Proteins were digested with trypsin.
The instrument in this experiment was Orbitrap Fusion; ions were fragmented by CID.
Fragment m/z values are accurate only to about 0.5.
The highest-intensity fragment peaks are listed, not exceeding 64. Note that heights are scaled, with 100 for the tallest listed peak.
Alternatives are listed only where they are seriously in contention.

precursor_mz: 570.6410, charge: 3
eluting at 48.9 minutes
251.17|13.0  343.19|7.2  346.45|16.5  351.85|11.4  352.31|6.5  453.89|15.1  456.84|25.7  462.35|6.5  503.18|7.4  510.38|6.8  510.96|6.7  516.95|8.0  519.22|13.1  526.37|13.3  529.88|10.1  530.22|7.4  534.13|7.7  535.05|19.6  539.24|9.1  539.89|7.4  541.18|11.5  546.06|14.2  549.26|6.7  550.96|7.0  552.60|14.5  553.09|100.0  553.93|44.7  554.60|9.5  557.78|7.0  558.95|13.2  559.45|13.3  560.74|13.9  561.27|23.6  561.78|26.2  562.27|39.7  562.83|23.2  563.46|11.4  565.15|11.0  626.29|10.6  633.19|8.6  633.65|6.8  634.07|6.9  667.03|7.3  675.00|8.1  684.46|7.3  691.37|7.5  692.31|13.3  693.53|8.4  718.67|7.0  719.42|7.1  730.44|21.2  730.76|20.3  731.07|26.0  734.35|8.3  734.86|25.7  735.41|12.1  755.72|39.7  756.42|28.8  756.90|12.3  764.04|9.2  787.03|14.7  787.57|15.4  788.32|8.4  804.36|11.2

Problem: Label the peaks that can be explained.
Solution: 562.27 y5, 691.37 y6 +E, 804.36 y7 +L, 552.60 y10 2+ +IAD, 730.44 y13 2+ +LDK, 787.03 y14 2+ +L, 251.17 b2 +HL, 453.89 b8 2+, 510.38 b9 2+ +L, 718.67 b13 2+

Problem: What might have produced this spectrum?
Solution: HLLDKIADLESEAQK (99%)

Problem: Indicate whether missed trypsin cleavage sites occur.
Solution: Missed sites: 1, after K5.